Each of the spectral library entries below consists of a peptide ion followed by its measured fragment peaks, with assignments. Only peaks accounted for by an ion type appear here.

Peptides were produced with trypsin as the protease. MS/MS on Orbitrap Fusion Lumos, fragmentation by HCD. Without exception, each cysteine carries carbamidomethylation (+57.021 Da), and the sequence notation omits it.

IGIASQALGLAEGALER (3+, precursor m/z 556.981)
102.055 6 immonium E
143.118 15 a2
157.134 5 int. IA-CO
171.113 8 b2
173.093 11 int. AE-CO
175.119 13 y1
185.129 5 int. IA
201.087 17 int. AE
216.098 2 int. SQ
242.150 8 int. GIA
258.109 5 int. AEG
284.198 6 b3
287.136 7 y2-NH3
304.162 13 y2
313.188 2 int. QAL
327.240 4 a4
355.235 8 b4
358.173 4 int. ASQA
364.191 3 y7-H2O++
371.193 2 int. GLAE
373.197 3 y7++
400.220 4 y3-NH3
417.247 16 y3
471.257 5 y4-NH3
488.284 13 y4
528.279 12 y5-NH3
545.305 99 y5
552.315 6 b6-H2O
570.326 11 b6
613.368 5 a7
623.352 8 b7-H2O
641.363 32 b7
656.337 6 y6-H2O
674.347 69 y6
727.374 3 y7-H2O
745.385 100 y7
754.446 6 b8
783.472 5 a9
793.457 14 b9-H2O
811.468 39 b9
858.468 9 y8
915.490 46 y9
924.552 9 b10
995.589 3 b11
1028.574 6 y10
1099.610 3 y11
Probability correct: 0.99

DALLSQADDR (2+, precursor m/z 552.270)
84.045 7 immonium Q-NH3
86.097 90 immonium L/I
101.071 6 immonium Q
159.077 28 a2
173.129 6 int. LS-CO
175.119 19 y1
187.072 38 b2
199.181 14 int. LL-CO
201.124 7 int. LS
227.176 6 int. LL
272.161 6 a3
290.147 17 y2
300.156 59 b3
405.174 5 y3
413.241 6 b4
476.211 13 y4
604.270 16 y5
691.302 100 y6
804.386 49 y7
917.471 7 y8
Probability correct: 0.99

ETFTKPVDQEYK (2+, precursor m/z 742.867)
120.081 25 immonium F
129.102 53 y1-H2O
130.087 8 y1-NH3
136.076 16 immonium Y
147.113 17 y1
203.103 6 a2
212.140 5 int. TK-H2O
213.087 16 b2-H2O
221.129 9 int. TF-CO
230.150 30 int. TK
231.098 11 b2
249.124 9 int. TF
292.166 3 y2-H2O
310.177 31 y2
312.156 3 int. PVD
360.156 15 b3-H2O
377.220 3 int. FTK
378.167 6 b3
421.209 4 y3-H2O
439.220 5 y3
440.216 6 int. PVDQ
461.204 14 b4-H2O
479.215 10 b4
503.764 4 y8++
550.252 5 y4-NH3
567.278 12 y4
569.257 12 int. PVDQE
627.823 8 y10++
678.346 8 y11++
682.305 8 y5
732.321 5 int. PVDQEY
733.863 25 precursor-H2O++
781.375 4 y6
860.415 5 y7-H2O
878.425 100 y7
918.457 5 b8
1006.521 13 y8
1107.568 11 y9
1175.558 5 b10
1254.637 3 y10
Probability correct: 0.99

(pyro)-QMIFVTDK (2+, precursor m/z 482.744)
84.045 4 a1
84.081 9 immonium K-NH3
86.097 100 immonium L/I
104.053 6 immonium M
120.081 44 immonium F
129.103 13 y1-H2O
130.087 6 y1-NH3
147.113 15 y1
262.140 10 y2
356.165 8 b3
363.188 23 y3
462.257 18 y4
609.326 24 y5
722.409 4 y6
Probability correct: 0.99